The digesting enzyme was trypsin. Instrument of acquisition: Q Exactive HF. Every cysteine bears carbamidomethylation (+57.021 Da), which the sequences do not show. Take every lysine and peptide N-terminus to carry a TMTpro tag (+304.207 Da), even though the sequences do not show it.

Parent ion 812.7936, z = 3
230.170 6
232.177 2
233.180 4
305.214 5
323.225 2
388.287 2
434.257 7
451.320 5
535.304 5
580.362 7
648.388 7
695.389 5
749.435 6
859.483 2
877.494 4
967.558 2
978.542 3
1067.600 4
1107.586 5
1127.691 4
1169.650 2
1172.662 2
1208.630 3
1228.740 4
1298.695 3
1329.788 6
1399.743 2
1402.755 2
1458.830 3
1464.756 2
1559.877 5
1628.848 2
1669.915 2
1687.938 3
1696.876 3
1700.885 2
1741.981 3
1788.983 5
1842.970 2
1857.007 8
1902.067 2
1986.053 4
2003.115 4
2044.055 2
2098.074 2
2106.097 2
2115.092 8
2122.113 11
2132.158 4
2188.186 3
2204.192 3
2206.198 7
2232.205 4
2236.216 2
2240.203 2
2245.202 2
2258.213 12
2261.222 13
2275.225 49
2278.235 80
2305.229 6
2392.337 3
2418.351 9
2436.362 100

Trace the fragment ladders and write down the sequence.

The 3+ precursor at m/z 812.7936 corresponds to a neutral mass of 2435.359 Da.

Beginning at water plus a proton (19.018), read the y ions from the C-terminus:
y1 451.320: +432.302 = K(+304.21)
y2 580.362: +129.042 = E
y3 695.389: +115.027 = D
y4 1127.691: +432.302 = K(+304.21)
y5 1228.740: +101.049 = T
y6 1329.788: +101.048 = T
y7 1458.830: +129.042 = E
y8 1559.877: +101.047 = T
y9 1687.938: +128.061 = Q
y10 1788.983: +101.045 = T
y11 1902.067: +113.084 = L/I
y12 2003.115: +101.048 = T
The last y ion falls 433.25 short of MH+, which corresponds to E with the terminal +304.21

b series (read from the N-terminus; start 1.007, a proton):
b1 434.257: +433.250 = E with the terminal +304.21
b2 535.304: +101.047 = T
b3 648.388: +113.084 = L/I
b4 749.435: +101.047 = T
b5 877.494: +128.059 = Q
b6 978.542: +101.048 = T
b7 1107.586: +129.044 = E
b8 1208.630: +101.044 = T
b10 1741.981: +533.351 = a mass that would fit K(+304.21) + T
b11 1857.007: +115.026 = D
b12 1986.053: +129.046 = E
MH+ - H2O - last b ion: 432.30 = K(+304.21)

With a calculated mass of 2435.358 Da, ETLTQTETTKDEK is the matched peptide. Note that the steps do not separate L from I.

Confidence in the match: 0.99
Labelled peaks: prec at 2436.36 | b11 at 1857.01 | y2 at 580.36 | b3 at 648.39 | b1 at 434.26 | y6 at 1329.79 | b4 at 749.44 | y10 at 1788.98 | b7 at 1107.59 | y1 at 451.32 | y3 at 695.39 | y8 at 1559.88 | b2 at 535.30 | intact tag at 305.21 | y12 at 2003.12 | b12 at 1986.05 | y5 at 1228.74 | b5 at 877.49 | y4 at 1127.69 | y7 at 1458.83 | y9 at 1687.94 | b8 at 1208.63 | b10 at 1741.98 | b6 at 978.54 | y11 at 1902.07 | y9-H2O at 1669.92 | b5-H2O at 859.48